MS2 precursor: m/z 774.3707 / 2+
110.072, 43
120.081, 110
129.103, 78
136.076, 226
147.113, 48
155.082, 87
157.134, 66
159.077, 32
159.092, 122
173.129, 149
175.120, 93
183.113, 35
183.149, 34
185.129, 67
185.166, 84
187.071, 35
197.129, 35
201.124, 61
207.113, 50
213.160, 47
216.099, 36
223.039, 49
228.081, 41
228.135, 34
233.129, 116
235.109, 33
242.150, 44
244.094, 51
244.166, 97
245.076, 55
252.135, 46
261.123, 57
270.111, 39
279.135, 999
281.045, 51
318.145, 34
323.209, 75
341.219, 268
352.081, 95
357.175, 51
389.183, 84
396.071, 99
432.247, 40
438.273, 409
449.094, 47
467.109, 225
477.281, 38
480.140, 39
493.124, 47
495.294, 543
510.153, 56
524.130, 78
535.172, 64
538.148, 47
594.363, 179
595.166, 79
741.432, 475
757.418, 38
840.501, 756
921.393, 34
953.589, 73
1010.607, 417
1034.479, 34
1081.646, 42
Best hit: AC[+47.9847]EDAGIVFVGPPPK
Probability correct: 90%
Elemental formula: C68H106N16O23S
Precursor mass error: -4.5 ppm
Bond coverage: 13 of 14
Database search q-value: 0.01
Protein match: Uncharacterized protein (SMACR_01282, A0A8S8ZXI4)
Residues: 142-156
Protein's organism: Sordaria macrospora
Neutral mass: 1546.727 Da
Assignments:
110.072, 43 = unassigned
120.081, 110 = imm F
129.103, 78 = y1-H2O
136.076, 226 = unassigned
147.113, 48 = y1
155.082, 87 = GP internal
157.134, 66 = unassigned
159.077, 32 = DA-CO internal
159.092, 122 = unassigned
173.129, 149 = unassigned
175.120, 93 = unassigned
183.113, 35 = unassigned
183.149, 34 = unassigned
185.129, 67 = unassigned
185.166, 84 = IV-CO internal
187.071, 35 = DA internal
197.129, 35 = unassigned
201.124, 61 = unassigned
207.113, 50 = unassigned
213.160, 47 = IV internal
216.099, 36 = unassigned
223.039, 49 = b2
228.081, 41 = unassigned
228.135, 34 = unassigned
233.129, 116 = unassigned
235.109, 33 = unassigned
242.150, 44 = AGI internal
244.094, 51 = DAG internal
244.166, 97 = y2
245.076, 55 = ED internal
252.135, 46 = GPP internal
261.123, 57 = unassigned
270.111, 39 = unassigned
279.135, 999 = unassigned
281.045, 51 = C[+47.9847]E internal
318.145, 34 = unassigned
323.209, 75 = y3-H2O
341.219, 268 = y3
352.081, 95 = b3
357.175, 51 = DAGI internal
389.183, 84 = unassigned
396.071, 99 = C[+47.9847]ED internal
432.247, 40 = unassigned
438.273, 409 = y4
449.094, 47 = b4-H2O
467.109, 225 = b4
477.281, 38 = unassigned
480.140, 39 = unassigned
493.124, 47 = unassigned
495.294, 543 = y5
510.153, 56 = a5
524.130, 78 = unassigned
535.172, 64 = unassigned
538.148, 47 = b5
594.363, 179 = y6
595.166, 79 = b6
741.432, 475 = y7
757.418, 38 = unassigned
840.501, 756 = y8
921.393, 34 = unassigned
953.589, 73 = y9
1010.607, 417 = y10
1034.479, 34 = unassigned
1081.646, 42 = y11

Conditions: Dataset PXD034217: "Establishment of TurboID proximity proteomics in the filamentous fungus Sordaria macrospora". This one is from Sordaria macrospora. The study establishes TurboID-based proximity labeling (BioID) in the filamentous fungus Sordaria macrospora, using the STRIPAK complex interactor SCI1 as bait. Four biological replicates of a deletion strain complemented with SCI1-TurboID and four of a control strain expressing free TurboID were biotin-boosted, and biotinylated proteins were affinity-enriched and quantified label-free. Proteins were digested with trypsin. Instrument for these spectra: Q Exactive HF. Peaks come from MaxQuant's processed lists, in which most multiply charged fragments are given as 1+.